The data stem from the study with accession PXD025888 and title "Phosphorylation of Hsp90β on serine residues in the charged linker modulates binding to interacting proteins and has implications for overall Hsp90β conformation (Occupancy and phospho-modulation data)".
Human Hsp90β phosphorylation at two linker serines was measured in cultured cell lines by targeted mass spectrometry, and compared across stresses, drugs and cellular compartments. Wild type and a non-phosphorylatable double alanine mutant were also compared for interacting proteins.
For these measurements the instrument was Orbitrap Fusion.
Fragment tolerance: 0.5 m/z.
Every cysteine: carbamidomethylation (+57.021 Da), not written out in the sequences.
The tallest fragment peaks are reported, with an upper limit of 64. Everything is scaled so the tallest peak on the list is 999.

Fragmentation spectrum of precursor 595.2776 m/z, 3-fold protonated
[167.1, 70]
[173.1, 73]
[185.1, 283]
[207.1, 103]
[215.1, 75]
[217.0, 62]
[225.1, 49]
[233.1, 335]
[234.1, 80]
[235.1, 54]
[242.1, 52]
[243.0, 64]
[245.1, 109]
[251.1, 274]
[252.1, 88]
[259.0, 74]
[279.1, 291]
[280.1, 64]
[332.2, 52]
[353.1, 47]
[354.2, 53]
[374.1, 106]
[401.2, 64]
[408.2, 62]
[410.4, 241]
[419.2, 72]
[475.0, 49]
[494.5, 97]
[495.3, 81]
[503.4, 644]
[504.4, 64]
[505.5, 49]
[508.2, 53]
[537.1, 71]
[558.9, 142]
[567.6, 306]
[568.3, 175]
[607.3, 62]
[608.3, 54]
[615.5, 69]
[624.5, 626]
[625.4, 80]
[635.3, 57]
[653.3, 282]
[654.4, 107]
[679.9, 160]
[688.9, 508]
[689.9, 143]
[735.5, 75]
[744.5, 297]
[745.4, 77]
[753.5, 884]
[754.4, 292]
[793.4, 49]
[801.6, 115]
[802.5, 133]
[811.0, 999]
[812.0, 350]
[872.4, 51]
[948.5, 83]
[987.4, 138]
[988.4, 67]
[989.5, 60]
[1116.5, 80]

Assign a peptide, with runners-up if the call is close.
YDEELEGER(+10)PHSFR(+10)
Confidence: 0.99

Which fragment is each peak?
185.1 is y1, 251.1 is a2, 279.1 is b2, 332.2 is y2, 401.2 is y3-H2O, 408.2 is b3, 419.2 is y3, 494.5 is y8-H2O(2+), 503.4 is y8(2+), 537.1 is b4, 558.9 is y9-H2O(2+), 567.6 is y9(2+), 624.5 is y10(2+), 635.3 is y5-H2O, 653.3 is y5, 654.4 is y5 isotope, 679.9 is y11-H2O(2+), 688.9 is y11(2+), 744.5 is y12-H2O(2+), 753.5 is y12(2+), 811.0 is y13(2+), 948.5 is y7, 1116.5 is y9-H2O

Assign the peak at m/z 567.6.
The ion y9(2+) gives the peak at m/z 567.6; it corresponds to the last 9 residues (EGERPHSFR), charge 2+.

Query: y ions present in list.
y1, y2, y3, y5, y7, y8, y9, y10, y11, y12 and y13.

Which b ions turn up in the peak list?
b2, b3 and b4.

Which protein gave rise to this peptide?
U4/U6.U5 tri-snRNP-associated protein 1 (SART1, O43290), residues 337 to 350.